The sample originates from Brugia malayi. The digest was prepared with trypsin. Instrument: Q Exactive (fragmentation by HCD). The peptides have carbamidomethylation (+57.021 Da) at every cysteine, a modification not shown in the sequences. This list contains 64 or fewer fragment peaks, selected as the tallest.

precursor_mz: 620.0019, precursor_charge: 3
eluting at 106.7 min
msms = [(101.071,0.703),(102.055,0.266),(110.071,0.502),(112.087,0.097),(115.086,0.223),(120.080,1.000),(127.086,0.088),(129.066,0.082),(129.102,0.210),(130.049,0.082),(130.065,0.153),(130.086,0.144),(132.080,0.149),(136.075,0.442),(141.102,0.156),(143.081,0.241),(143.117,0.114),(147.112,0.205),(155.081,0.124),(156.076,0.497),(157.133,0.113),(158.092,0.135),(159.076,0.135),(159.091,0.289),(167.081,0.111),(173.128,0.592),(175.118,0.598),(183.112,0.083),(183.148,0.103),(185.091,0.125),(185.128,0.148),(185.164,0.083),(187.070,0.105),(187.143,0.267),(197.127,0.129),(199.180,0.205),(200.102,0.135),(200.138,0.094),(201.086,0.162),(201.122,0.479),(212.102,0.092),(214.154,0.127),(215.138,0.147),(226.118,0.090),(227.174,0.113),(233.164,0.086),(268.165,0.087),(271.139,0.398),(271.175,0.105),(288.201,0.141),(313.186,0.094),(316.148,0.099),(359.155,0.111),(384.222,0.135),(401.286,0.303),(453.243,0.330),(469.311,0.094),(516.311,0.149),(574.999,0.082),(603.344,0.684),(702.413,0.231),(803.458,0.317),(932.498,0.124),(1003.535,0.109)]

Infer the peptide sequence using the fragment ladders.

Precursor m/z 620.0019 at 3+ works out to 1856.984 Da neutral mass.

Beginning at water plus a proton (19.018), read the y ions from the C-terminus:
y1 175.118: +156.100 = R
y2 288.201: +113.083 = L/I
y3 401.286: +113.085 = L/I
y4 516.311: +115.025 = D
y5 603.344: +87.033 = S
y6 702.413: +99.069 = V
y7 803.458: +101.045 = T
y8 932.498: +129.040 = E
y9 1003.535: +71.037 = A
Final y -> MH+: 854.46 = an unassigned stretch

b series, N-terminal end first, starting from the mass of a proton (1.007):
b2 143.081: +142.074 = a gap consistent with A + A
b3 271.139: +128.058 = Q
b4 384.222: +113.083 = L/I

From b 384.222, y 1003.535 and the neutral mass: 471.24 = an unassigned stretch

So far the sequence reads [gap 142.074]QL[gap 471.24]AETVSDLLR, with masses in place of the unread parts. Mass does not tell L from I, so L stands for either.

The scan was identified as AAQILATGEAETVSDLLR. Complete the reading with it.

AA accounts for the 142.074 gap (calc. 142.074).
LATGE accounts for the 471.24 gap (calc. 471.233).
Total: 1856.984 Da calculated, 1856.984 Da from the precursor.

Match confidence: confident
Marked peaks: 101.071 imm. Q, 102.055 imm. E, 112.087 imm. R-NH3, 115.086 a2, 143.081 b2, 158.092 y1-NH3, 175.118 y1, 271.139 b3, 271.175 y2-NH3, 288.201 y2, 313.186 internal AQI, 316.148 internal SDL, 359.155 internal ATGE, 384.222 b4, 401.286 y3, 516.311 y4, 603.344 y5, 702.413 y6, 803.458 y7, 932.498 y8, 1003.535 y9